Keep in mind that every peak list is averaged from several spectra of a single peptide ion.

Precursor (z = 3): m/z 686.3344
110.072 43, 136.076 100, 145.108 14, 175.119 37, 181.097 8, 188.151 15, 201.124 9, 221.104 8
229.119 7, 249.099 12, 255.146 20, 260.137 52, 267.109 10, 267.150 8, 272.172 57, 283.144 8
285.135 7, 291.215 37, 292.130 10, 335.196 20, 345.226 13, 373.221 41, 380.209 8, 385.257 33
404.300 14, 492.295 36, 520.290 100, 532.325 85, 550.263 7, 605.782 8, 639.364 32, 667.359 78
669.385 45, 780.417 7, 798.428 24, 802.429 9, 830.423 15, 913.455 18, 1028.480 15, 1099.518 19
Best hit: [+144.1021]-DIFFYQADDEHFIPR (confident, 99%)
PTMs: an iTRAQ 4-plex tag on the N-terminus; Elemental formula: C94[13C]3H133N22[15N]O27; Intensity explained: 89%
Explained peaks:
  520.290 b3
  136.076 Imm-Y
  532.325 y4
  667.359 b4
  272.172 y2
  260.137 b1
  669.385 y5
  110.072 Imm-H
  373.221 b2
  175.119 y1
  492.295 a3
  385.257 y3
  639.364 a4
  798.428 y6
  335.196 y5^2
  255.146 y2-NH3
  1099.518 y9
  913.455 y7
  1028.480 y8
  830.423 b5
  145.108 cleaved tag
  345.226 a2
  249.099 EH-H2O internal
  292.130 YQ internal
  267.109 EH internal
  802.429 a5
  605.782 y10-NH3^2
  285.135 HF internal
  550.263 y9^2
  780.417 y6-H2O

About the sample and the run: The sample derives from Plasmodium falciparum. Which fragmentation method? HCD.